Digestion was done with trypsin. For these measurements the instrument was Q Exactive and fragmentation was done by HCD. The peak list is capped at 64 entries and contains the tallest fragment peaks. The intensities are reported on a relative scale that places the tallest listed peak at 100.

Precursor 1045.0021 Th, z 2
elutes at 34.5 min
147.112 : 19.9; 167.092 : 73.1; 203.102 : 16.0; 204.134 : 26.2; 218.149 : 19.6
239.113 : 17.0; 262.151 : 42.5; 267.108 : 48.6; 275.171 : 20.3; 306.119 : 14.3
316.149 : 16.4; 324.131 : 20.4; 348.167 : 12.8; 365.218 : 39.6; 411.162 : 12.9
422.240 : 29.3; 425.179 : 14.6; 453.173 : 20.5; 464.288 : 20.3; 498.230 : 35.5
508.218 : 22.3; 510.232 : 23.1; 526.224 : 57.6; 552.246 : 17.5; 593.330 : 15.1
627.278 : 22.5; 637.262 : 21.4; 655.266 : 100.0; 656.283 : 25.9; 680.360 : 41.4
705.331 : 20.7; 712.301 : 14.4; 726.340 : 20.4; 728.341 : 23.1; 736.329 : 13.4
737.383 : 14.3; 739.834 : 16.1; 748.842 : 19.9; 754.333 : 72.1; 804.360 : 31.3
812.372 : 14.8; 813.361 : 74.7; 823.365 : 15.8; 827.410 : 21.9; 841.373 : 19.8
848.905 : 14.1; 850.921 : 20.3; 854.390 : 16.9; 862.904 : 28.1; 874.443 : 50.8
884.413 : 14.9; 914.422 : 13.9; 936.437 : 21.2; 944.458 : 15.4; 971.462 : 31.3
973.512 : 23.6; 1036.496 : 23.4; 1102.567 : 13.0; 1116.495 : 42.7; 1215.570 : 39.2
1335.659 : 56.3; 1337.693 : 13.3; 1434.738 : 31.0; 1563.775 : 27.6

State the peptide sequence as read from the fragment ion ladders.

The precursor ion (m/z 1045.0021, charge 2+) has a neutral mass of 2087.990 Da.

y ladder, read from the C-terminal end, beginning with water plus a proton (19.018):
y1 147.112: +128.094 = K
y2 218.149: +71.037 = A
y3 365.218: +147.069 = F
y4 464.288: +99.070 = V
y5 593.330: +129.042 = E
y6 680.360: +87.030 = S
y7 874.443: +194.083 = H(+57.02)
y8 973.512: +99.069 = V
y? 1335.659: +362.147 = unidentified residues
y? 1434.738: +99.079 = V
y? 1563.775: +129.037 = E
From: last y ion; to: whole peptide (MH+); difference: 525.22 = unidentified residues

From the N-terminus, the b series, with one proton (1.007) as its origin:
b2 203.102: +202.095 = a gap (could be A + M, or T + T, in either order)
b? 526.224: +323.122 = a gap (could be H + W, in either order)
b? 655.266: +129.042 = E
b? 754.333: +99.067 = V
b? 841.373: +87.040 = S
b? 1116.495: +275.122 = a gap (could be F + Q, or K + M(+15.99), in either order)
b? 1215.570: +99.075 = V

Putting the steps together: <202.095><323.122>EVS<275.122>VH[Carbamidomethyl]SEVFAK. This is not a full sequence.

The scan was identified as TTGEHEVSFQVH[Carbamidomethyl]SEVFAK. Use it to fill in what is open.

The gap of 202.095 is TT, calculated 202.095.
The gap of 323.122 is GEH, calculated 323.123.
The gap of 275.122 is FQ, calculated 275.127.
Total: 2087.991 Da calculated, 2087.990 Da from the precursor.

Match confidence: very likely, 90%
What each peak is: 655.266 -> b6, 813.361 -> b14++, 754.333 -> b7, 526.224 -> b5, 1335.659 -> y11, 874.443 -> y7, 267.108 -> EH internal, 1116.495 -> b10, 680.360 -> y6, 365.218 -> y3, 1215.570 -> b11, 498.230 -> a5, 804.360 -> b14-H2O++, 1434.738 -> y12, 862.904 -> b15++, 1563.775 -> y13, 973.512 -> y8, 1036.496 -> parent-NH3++, 510.232 -> VH[Carbamidomethyl]SE internal, 508.218 -> b5-H2O, 637.262 -> b6-H2O, 936.437 -> b16++, 705.331 -> b12++, 453.173 -> GEHE internal, 726.340 -> a7, 324.131 -> GEH internal, 464.288 -> y4, 850.921 -> y14++, 748.842 -> b13++, 147.112 -> y1, 841.373 -> b8, 218.149 -> y2, 239.113 -> EH-CO internal, 854.390 -> b15-NH3++, 316.149 -> EVS internal, 739.834 -> b13-H2O++, 203.102 -> b2, 823.365 -> b8-H2O, 593.330 -> y5, 425.179 -> TGEH internal, 306.119 -> GEH-H2O internal, 736.329 -> b7-H2O, 411.162 -> H[Carbamidomethyl]SE internal